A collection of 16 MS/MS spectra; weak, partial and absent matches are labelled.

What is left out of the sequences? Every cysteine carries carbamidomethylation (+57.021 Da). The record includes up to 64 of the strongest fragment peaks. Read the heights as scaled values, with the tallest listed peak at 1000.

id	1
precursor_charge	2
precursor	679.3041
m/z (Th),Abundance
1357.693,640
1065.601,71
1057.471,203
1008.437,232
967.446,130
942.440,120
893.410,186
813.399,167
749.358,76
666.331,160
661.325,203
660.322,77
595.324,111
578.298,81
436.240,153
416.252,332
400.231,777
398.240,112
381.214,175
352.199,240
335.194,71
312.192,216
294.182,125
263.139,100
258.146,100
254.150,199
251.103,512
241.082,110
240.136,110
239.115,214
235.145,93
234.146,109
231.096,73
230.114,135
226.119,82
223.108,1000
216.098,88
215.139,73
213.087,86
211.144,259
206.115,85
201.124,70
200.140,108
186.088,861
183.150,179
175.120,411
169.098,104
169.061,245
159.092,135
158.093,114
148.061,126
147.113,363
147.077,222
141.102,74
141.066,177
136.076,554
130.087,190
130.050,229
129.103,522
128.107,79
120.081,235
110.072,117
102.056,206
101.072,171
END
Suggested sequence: SYVDGSSFDPQR
How sure: secure, 99%
Annotated peaks:
m/z 101.072: imm. Q
m/z 120.081: imm. F
m/z 136.076: imm. Y
m/z 158.093: y1-NH3+
m/z 175.120: y1+
m/z 223.108: a2+
m/z 251.103: b2+
m/z 400.231: y3+
m/z 749.358: y6+
m/z 893.410: y8+
m/z 1008.437: y9+

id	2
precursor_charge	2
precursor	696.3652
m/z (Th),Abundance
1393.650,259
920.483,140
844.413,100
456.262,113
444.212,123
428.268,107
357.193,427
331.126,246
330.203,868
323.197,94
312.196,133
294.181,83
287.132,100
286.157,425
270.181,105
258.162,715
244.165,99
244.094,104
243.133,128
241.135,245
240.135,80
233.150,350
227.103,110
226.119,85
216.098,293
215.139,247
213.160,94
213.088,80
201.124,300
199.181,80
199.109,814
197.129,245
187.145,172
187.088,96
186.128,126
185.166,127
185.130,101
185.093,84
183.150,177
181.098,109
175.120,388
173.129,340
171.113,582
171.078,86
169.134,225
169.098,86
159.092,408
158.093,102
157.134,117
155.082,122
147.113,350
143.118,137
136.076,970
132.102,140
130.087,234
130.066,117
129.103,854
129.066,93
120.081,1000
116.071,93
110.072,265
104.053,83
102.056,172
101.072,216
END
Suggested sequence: WVAVLSQDYPTL
How sure: secure, 99%
Annotated peaks:
m/z 101.072: imm. Q
m/z 132.102: y1+
m/z 136.076: imm. Y
m/z 159.092: imm. W
m/z 215.139: y2-H2O+
m/z 233.150: y2+
m/z 258.162: a2+
m/z 270.181: internal VAV
m/z 286.157: b2+
m/z 312.196: y3-H2O+
m/z 330.203: y3+
m/z 331.126: internal SQD
m/z 357.193: b3+
m/z 428.268: a4+
m/z 444.212: internal LSQD
m/z 456.262: b4+

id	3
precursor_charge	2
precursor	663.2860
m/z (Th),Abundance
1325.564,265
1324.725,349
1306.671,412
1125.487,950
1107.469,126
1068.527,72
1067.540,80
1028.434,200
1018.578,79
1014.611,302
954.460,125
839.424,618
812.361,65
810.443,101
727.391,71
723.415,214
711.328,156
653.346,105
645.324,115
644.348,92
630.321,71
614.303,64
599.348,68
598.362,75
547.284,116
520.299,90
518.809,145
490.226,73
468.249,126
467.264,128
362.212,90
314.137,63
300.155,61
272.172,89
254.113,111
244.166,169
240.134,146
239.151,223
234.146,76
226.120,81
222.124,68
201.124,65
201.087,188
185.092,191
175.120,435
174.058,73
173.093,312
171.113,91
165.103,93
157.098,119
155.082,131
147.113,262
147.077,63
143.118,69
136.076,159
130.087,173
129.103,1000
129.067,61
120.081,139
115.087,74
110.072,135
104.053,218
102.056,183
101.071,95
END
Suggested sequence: AEPSEVDMNSPK + a sodium ion in place of a proton (+21.982 Da) (site open)
How sure: uncertain, 40%
Annotated peaks:
m/z 102.056: imm. E
m/z 104.053: imm. M
m/z 129.103: y1-H2O+
m/z 130.087: y1-NH3+
m/z 147.113: y1+
m/z 173.093: a2+
m/z 201.087: b2+
m/z 244.166: y2+
m/z 314.137: internal EPS
m/z 812.361: y7+
m/z 1028.434: y9+
m/z 1107.469: y10-H2O+
m/z 1125.487: y10+
m/z 1325.564: precursor+

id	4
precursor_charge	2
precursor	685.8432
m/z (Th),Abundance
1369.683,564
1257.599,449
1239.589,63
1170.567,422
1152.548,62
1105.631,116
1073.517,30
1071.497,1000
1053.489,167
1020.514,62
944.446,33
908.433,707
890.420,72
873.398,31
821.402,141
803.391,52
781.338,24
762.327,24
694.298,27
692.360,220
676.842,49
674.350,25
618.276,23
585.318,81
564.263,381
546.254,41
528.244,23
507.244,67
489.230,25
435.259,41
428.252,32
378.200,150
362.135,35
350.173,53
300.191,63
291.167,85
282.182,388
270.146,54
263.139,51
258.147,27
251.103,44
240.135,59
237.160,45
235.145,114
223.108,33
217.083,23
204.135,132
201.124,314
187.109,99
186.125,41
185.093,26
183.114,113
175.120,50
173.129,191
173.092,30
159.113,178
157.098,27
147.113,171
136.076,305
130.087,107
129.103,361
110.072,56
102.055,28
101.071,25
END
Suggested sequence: ISVYSEKGESSGK
How sure: secure, 99%
Annotated peaks:
m/z 102.055: imm. E
m/z 129.103: y1-H2O+
m/z 130.087: y1-NH3+
m/z 136.076: imm. Y
m/z 147.113: y1+
m/z 173.129: a2+
m/z 183.114: b2-H2O+
m/z 186.125: y2-H2O+
m/z 187.109: y2-NH3+
m/z 201.124: b2+
m/z 204.135: y2+
m/z 217.083: internal SE
m/z 223.108: internal YS-CO
m/z 235.145: internal VY-CO
m/z 240.135: internal EK-H2O
m/z 251.103: internal YS
m/z 258.147: internal EK
m/z 263.139: internal VY
m/z 282.182: b3-H2O+
m/z 291.167: y3+
m/z 300.191: b3+
m/z 350.173: internal SVY
m/z 378.200: y4+
m/z 489.230: y5-H2O+
m/z 507.244: y5+
m/z 546.254: y6-H2O+
m/z 564.263: y6+
m/z 674.350: y7-H2O+
m/z 676.842: precursor-H2O++
m/z 692.360: y7+
m/z 803.391: y8-H2O+
m/z 821.402: y8+
m/z 890.420: y9-H2O+
m/z 908.433: y9+
m/z 1053.489: y10-H2O+
m/z 1071.497: y10+
m/z 1152.548: y11-H2O+
m/z 1170.567: y11+
m/z 1239.589: y12-H2O+
m/z 1257.599: y12+

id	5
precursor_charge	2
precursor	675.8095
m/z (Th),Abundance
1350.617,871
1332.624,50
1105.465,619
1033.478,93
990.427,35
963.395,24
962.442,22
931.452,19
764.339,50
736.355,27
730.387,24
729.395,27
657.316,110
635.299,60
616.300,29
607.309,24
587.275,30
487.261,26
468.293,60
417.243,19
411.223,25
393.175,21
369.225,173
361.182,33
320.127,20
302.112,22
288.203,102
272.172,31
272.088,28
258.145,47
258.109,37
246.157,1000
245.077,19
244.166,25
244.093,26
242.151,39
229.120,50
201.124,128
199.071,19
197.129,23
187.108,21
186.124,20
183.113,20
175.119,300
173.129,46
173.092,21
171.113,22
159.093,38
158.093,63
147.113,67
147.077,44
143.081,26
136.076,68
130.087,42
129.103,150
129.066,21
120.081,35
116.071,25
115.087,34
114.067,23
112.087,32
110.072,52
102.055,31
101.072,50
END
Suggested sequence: AAVELEEPEDAR with a sodium ion in place of a proton (+21.982 Da) (unlocalised)
How sure: probable, 90%
Annotated peaks:
m/z 102.055: imm. E
m/z 112.087: imm. R-NH3
m/z 115.087: a2+
m/z 143.081: b2+
m/z 158.093: y1-NH3+
m/z 171.113: internal AV
m/z 175.119: y1+
m/z 242.151: b3+
m/z 245.077: internal ED
m/z 246.157: y2+
m/z 361.182: y3+
m/z 393.175: b4+
m/z 587.275: y5+
m/z 607.309: a6+
m/z 635.299: b6+
m/z 764.339: b7+
m/z 962.442: a9+
m/z 990.427: b9+
m/z 1105.465: b10+
m/z 1350.617: precursor+

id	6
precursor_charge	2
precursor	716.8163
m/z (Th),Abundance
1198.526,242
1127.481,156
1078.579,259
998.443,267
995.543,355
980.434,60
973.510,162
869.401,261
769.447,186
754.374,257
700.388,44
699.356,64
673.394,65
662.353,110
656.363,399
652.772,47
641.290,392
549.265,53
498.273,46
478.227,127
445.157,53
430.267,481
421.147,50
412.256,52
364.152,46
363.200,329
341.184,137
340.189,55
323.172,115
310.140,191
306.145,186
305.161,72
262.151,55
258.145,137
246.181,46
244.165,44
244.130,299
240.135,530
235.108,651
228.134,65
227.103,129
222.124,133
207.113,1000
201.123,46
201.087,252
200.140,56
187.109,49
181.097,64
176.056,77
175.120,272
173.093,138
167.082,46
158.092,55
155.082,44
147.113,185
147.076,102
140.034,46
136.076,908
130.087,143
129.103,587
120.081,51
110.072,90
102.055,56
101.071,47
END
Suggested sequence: AYAEEDIYDTSR
How sure: secure, 99%
Annotated peaks:
m/z 102.055: imm. E
m/z 136.076: imm. Y
m/z 158.092: y1-NH3+
m/z 173.093: internal AE-CO
m/z 175.120: y1+
m/z 201.087: internal AE
m/z 207.113: a2+
m/z 235.108: b2+
m/z 262.151: y2+
m/z 306.145: b3+
m/z 363.200: y3+
m/z 364.152: internal YAE
m/z 445.157: internal AEED
m/z 478.227: y4+
m/z 641.290: y5+
m/z 754.374: y6+
m/z 869.401: y7+
m/z 980.434: y8-H2O+
m/z 998.443: y8+
m/z 1127.481: y9+
m/z 1198.526: y10+

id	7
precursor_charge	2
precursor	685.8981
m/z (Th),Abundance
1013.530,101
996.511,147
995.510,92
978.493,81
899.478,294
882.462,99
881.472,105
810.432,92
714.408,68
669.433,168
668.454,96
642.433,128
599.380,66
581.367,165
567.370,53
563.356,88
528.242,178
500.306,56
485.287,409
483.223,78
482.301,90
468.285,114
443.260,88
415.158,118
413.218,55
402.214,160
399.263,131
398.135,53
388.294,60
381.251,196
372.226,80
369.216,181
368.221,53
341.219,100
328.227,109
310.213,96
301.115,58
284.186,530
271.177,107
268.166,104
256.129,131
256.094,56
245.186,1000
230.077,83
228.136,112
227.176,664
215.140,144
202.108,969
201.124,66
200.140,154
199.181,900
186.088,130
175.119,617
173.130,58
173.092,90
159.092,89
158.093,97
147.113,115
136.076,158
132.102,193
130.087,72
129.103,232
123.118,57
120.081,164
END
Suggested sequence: ILTATVDNANILL
How sure: secure, 99%
Annotated peaks:
m/z 132.102: y1+
m/z 158.093: internal NA-CO
m/z 173.092: internal TA
m/z 173.130: internal TV-CO
m/z 186.088: internal NA
m/z 199.181: a2+
m/z 200.140: internal NI-CO
m/z 201.124: internal TV
m/z 215.140: internal LT
m/z 227.176: b2+
m/z 228.136: internal NI
m/z 230.077: internal DN
m/z 245.186: y2+
m/z 301.115: internal DNA
m/z 310.213: b3-H2O+
m/z 328.227: b3+
m/z 341.219: internal NIL
m/z 381.251: b4-H2O+
m/z 399.263: b4+
m/z 413.218: internal NANI
m/z 415.158: internal DNAN
m/z 482.301: b5-H2O+
m/z 500.306: b5+
m/z 581.367: b6-H2O+
m/z 599.380: b6+
m/z 714.408: b7+
m/z 810.432: b8-H2O+
m/z 881.472: b9-H2O+
m/z 882.462: b9-NH3+
m/z 899.478: b9+
m/z 995.510: b10-H2O+
m/z 996.511: b10-NH3+
m/z 1013.530: b10+

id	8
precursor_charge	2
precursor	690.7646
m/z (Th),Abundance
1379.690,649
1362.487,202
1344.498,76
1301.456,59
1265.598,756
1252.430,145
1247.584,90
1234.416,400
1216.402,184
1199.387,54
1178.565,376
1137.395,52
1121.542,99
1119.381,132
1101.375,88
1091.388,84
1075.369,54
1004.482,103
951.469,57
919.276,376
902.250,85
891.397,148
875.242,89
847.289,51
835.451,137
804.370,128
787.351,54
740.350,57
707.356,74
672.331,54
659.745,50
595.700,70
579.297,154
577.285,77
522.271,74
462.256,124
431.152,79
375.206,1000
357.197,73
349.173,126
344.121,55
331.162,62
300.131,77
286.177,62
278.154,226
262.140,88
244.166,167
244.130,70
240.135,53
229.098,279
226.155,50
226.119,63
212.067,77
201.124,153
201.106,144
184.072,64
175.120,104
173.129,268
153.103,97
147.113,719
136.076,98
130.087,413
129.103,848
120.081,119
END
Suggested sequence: NNASTDYDLSDK plus a calcium ion in place of two protons (+37.947 Da), site not determined
How sure: probable, 90%
Annotated peaks:
m/z 129.103: y1-H2O+
m/z 130.087: y1-NH3+
m/z 136.076: imm. Y
m/z 147.113: y1+
m/z 212.067: b2-NH3+
m/z 244.130: y2-H2O+
m/z 262.140: y2+
m/z 300.131: b3+
m/z 331.162: y3-H2O+
m/z 349.173: y3+
m/z 462.256: y4+
m/z 577.285: y5+
m/z 740.350: y6+
m/z 902.250: b8-NH3+
m/z 919.276: b8+
m/z 1101.375: b10-H2O+
m/z 1216.402: b11-H2O+
m/z 1234.416: b11+

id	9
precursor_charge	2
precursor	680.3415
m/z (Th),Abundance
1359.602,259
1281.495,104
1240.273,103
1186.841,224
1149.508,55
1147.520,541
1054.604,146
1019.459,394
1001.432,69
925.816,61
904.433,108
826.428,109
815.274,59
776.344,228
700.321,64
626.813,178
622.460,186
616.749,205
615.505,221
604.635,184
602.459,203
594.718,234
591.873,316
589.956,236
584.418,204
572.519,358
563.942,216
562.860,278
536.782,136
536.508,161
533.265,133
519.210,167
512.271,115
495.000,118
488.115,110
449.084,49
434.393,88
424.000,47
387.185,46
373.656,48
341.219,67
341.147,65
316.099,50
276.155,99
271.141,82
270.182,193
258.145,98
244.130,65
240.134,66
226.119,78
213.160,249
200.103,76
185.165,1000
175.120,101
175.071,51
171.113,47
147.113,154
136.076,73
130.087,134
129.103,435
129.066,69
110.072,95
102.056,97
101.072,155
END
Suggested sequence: VIGAN[Deamidated]KNQEEEK
How sure: secure, 98%
Annotated peaks:
m/z 101.072: imm. Q
m/z 102.056: imm. E
m/z 129.103: y1-H2O+
m/z 130.087: y1-NH3+
m/z 147.113: y1+
m/z 185.165: a2+
m/z 213.160: b2+
m/z 258.145: y2-H2O+
m/z 270.182: b3+
m/z 276.155: y2+
m/z 341.219: b4+
m/z 387.185: y3-H2O+
m/z 776.344: y6+
m/z 826.428: b8+
m/z 904.433: y7+
m/z 1019.459: y8+
m/z 1147.520: y10+

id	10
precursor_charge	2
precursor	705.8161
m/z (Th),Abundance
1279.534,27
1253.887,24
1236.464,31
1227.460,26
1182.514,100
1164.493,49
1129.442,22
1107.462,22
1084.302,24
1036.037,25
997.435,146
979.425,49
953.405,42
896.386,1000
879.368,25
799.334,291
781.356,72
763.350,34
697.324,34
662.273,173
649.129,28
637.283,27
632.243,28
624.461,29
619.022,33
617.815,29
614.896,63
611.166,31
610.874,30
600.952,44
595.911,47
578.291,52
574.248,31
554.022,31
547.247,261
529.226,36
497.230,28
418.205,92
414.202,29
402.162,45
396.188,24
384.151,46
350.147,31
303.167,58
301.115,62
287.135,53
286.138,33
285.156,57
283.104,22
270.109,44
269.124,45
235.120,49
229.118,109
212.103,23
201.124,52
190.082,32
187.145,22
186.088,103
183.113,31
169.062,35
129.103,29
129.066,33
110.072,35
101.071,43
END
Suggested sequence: LDGQTPHDERQD
How sure: secure, 99%
Annotated peaks:
m/z 101.071: imm. Q
m/z 110.072: imm. H
m/z 186.088: internal GQ
m/z 201.124: a2+
m/z 229.118: b2+
m/z 235.120: internal PH
m/z 269.124: internal GQT-H2O
m/z 286.138: b3+
m/z 287.135: internal GQT
m/z 301.115: internal DGQ
m/z 350.147: internal PHD
m/z 396.188: b4-H2O+
m/z 402.162: internal DGQT
m/z 414.202: b4+
m/z 418.205: y3+
m/z 497.230: b5-H2O+
m/z 547.247: y4+
m/z 662.273: y5+
m/z 763.350: internal PHDERQ
m/z 799.334: y6+
m/z 879.368: y7-NH3+
m/z 896.386: y7+
m/z 979.425: y8-H2O+
m/z 997.435: y8+
m/z 1164.493: y10-H2O+
m/z 1182.514: y10+
m/z 1279.534: y11-H2O+

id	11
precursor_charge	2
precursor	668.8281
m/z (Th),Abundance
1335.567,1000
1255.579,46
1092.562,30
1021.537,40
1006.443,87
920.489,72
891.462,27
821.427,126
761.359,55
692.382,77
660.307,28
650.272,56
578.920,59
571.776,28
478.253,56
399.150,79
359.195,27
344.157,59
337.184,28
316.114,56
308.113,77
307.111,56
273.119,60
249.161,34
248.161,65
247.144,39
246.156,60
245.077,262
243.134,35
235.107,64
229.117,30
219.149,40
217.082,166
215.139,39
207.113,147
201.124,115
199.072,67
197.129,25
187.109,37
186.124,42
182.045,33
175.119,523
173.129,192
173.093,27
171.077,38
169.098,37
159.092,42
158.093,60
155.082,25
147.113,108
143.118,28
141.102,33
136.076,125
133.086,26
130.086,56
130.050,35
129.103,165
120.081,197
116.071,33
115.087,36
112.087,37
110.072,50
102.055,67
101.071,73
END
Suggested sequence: N[Deamidated]EATVETLTETK
How sure: secure, 98%
Annotated peaks:
m/z 102.055: imm. E
m/z 129.103: y1-H2O+
m/z 130.086: y1-NH3+
m/z 147.113: y1+
m/z 217.082: a2+
m/z 245.077: b2+
m/z 248.161: y2+
m/z 316.114: b3+
m/z 359.195: y3-H2O+
m/z 399.150: b4-H2O+
m/z 478.253: y4+
m/z 660.307: precursor-NH3++
m/z 692.382: y6+
m/z 821.427: y7+
m/z 920.489: y8+
m/z 1021.537: y9+
m/z 1092.562: y10+

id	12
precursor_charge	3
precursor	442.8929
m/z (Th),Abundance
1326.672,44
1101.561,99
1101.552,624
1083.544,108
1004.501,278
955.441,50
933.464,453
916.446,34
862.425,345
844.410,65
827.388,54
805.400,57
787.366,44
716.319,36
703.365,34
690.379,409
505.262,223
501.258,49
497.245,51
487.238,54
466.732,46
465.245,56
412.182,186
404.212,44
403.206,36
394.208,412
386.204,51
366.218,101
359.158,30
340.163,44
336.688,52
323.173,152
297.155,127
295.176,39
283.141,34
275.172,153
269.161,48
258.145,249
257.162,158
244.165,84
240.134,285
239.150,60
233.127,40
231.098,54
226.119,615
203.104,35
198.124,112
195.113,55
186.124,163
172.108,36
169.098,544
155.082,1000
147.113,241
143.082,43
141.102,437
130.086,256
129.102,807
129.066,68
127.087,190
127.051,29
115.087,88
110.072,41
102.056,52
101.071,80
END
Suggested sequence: PGAPAAGDGKTEQK
How sure: secure, 99%
Annotated peaks:
m/z 101.071: imm. Q
m/z 102.056: imm. E
m/z 115.087: internal AA-CO
m/z 127.087: a2+
m/z 129.066: internal GA
m/z 129.102: y1-H2O+
m/z 130.086: y1-NH3+
m/z 141.102: internal AP-CO
m/z 143.082: internal AA
m/z 147.113: y1+
m/z 155.082: b2+
m/z 169.098: internal AP
m/z 186.124: internal GK
m/z 198.124: a3+
m/z 203.104: internal TE-CO
m/z 226.119: b3+
m/z 231.098: internal TE
m/z 240.134: internal APA
m/z 257.162: y2-H2O+
m/z 258.145: y2-NH3+
m/z 275.172: y2+
m/z 295.176: a4+
m/z 297.155: internal GAPA
m/z 323.173: b4+
m/z 336.688: y6-H2O++
m/z 359.158: internal TEQ
m/z 386.204: y3-H2O+
m/z 394.208: b5+
m/z 403.206: y7++
m/z 404.212: y3+
m/z 412.182: internal PAAGD
m/z 465.245: b6+
m/z 505.262: y4+
m/z 690.379: y6+
m/z 805.400: y7+
m/z 844.410: y8-H2O+
m/z 862.425: y8+
m/z 916.446: y9-NH3+
m/z 933.464: y9+
m/z 1004.501: y10+
m/z 1083.544: y11-H2O+
m/z 1101.552: y11+
m/z 1326.672: precursor+

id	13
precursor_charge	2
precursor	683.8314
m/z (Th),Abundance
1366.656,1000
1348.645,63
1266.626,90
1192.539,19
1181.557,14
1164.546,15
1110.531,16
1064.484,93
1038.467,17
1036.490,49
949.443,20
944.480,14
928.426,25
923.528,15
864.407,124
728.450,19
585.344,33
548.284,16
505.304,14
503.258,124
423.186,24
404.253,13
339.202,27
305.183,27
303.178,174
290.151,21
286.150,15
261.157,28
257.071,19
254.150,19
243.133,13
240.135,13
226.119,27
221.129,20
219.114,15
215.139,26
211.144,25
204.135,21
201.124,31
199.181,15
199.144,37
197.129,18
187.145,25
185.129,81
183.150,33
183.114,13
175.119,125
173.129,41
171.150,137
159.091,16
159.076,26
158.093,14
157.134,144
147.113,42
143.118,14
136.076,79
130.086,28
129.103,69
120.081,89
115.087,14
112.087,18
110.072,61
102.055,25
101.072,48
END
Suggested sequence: ASLEAAIADAEQR plus a sodium ion in place of a proton (+21.982 Da), site not determined
How sure: outside chance, 35%
Annotated peaks:
m/z 101.072: imm. Q
m/z 102.055: imm. E
m/z 112.087: imm. R-NH3
m/z 158.093: y1-NH3+
m/z 159.076: b2+
m/z 175.119: y1+
m/z 254.150: b3-H2O+
m/z 286.150: y2-NH3+
m/z 303.178: y2+
m/z 423.186: b4+
m/z 503.258: y4+
m/z 864.407: b9+
m/z 944.480: y9+
m/z 1036.490: a11+
m/z 1064.484: b11+
m/z 1164.546: a12+
m/z 1192.539: b12+
m/z 1366.656: precursor+

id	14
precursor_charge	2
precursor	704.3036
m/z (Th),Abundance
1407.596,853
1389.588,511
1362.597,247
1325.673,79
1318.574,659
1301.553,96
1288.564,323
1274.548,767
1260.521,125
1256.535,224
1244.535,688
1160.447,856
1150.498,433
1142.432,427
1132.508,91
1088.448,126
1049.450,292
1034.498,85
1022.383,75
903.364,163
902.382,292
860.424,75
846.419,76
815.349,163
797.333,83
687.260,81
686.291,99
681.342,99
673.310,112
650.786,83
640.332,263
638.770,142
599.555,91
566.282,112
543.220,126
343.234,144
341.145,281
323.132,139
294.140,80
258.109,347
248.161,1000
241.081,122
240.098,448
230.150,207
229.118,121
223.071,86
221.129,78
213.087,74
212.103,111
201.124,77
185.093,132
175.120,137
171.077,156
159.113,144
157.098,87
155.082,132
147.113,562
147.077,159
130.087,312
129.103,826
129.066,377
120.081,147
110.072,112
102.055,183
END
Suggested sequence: EQTFSGGTSQDTK, carrying a sodium ion in place of a proton (+21.982 Da) at an undetermined site
How sure: probable, 90%
Annotated peaks:
m/z 102.055: a1+
m/z 120.081: imm. F
m/z 129.103: y1-H2O+
m/z 130.087: y1-NH3+
m/z 147.113: y1+
m/z 230.150: y2-H2O+
m/z 240.098: b2-H2O+
m/z 241.081: b2-NH3+
m/z 248.161: y2+
m/z 258.109: b2+
m/z 341.145: b3-H2O+
m/z 797.333: y8-H2O+
m/z 815.349: y8+
m/z 902.382: y9+
m/z 1049.450: y10+
m/z 1142.432: b11-H2O+
m/z 1150.498: y11+
m/z 1160.447: b11+
m/z 1407.596: precursor+

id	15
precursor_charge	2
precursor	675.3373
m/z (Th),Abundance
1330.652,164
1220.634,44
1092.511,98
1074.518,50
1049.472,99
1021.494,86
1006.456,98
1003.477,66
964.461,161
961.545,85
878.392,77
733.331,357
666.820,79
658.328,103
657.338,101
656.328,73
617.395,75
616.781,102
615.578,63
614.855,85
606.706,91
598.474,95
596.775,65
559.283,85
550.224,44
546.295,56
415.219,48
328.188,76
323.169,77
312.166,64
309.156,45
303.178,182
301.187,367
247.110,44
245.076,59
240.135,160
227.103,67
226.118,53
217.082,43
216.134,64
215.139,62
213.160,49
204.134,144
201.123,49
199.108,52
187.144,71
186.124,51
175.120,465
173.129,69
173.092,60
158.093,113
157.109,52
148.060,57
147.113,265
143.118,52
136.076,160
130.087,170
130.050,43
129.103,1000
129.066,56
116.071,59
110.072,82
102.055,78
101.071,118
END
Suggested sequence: EKQDEQVGLPGK and a sodium ion in place of a proton (+21.982 Da), position not fixed by the fragments
How sure: probable, 90%
Annotated peaks:
m/z 101.071: imm. Q
m/z 102.055: a1+
m/z 129.103: y1-H2O+
m/z 130.087: y1-NH3+
m/z 147.113: y1+
m/z 186.124: y2-H2O+
m/z 204.134: y2+
m/z 240.135: b2-H2O+
m/z 301.187: y3+
m/z 666.820: precursor-NH3++
m/z 964.461: y9+
m/z 1021.494: a9+
m/z 1049.472: b9+
m/z 1074.518: y10-H2O+
m/z 1092.511: y10+
m/z 1220.634: y11+

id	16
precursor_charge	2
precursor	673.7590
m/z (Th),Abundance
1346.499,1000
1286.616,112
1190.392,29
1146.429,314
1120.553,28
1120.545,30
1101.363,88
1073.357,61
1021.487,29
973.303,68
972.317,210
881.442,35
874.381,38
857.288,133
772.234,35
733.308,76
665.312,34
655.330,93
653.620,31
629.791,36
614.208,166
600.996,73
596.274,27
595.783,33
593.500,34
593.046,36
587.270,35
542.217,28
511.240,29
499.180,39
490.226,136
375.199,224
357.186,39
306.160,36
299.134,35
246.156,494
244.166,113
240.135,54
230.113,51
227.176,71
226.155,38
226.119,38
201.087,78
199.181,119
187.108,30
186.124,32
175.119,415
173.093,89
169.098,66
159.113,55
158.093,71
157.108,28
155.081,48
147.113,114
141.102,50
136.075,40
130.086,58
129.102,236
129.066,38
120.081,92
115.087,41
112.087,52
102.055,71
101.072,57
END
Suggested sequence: AEFEDQDDEAR and a sodium ion in place of a proton (+21.982 Da), position not fixed by the fragments
How sure: probable, 90%
Annotated peaks:
m/z 101.072: imm. Q
m/z 102.055: imm. E
m/z 112.087: imm. R-NH3
m/z 120.081: imm. F
m/z 157.108: y1-H2O+
m/z 158.093: y1-NH3+
m/z 173.093: a2+
m/z 175.119: y1+
m/z 201.087: b2+
m/z 246.156: y2+
m/z 357.186: y3-H2O+
m/z 375.199: y3+
m/z 490.226: y4+
m/z 499.180: b4+
m/z 614.208: b5+
m/z 733.308: y6+
m/z 857.288: b7+
m/z 972.317: b8+
m/z 1101.363: b9+
m/z 1146.429: y9+

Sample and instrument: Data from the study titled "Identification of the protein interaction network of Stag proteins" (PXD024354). The sample was taken from Homo sapiens. The study maps chromatin-bound STAG1 (SA1) interaction partners in HCT116 cells with and without acute auxin-induced RAD21 (cohesin) degradation. SA1 immunoprecipitations from untreated, auxin-treated, control siRNA and SA1 siRNA cells, plus IgG mock pulldowns, were compared by label-free quantification in three biological replicates. Digested with trypsin. The instrument in this experiment was Q Exactive. Note that fragments of known charge are reported as if singly charged.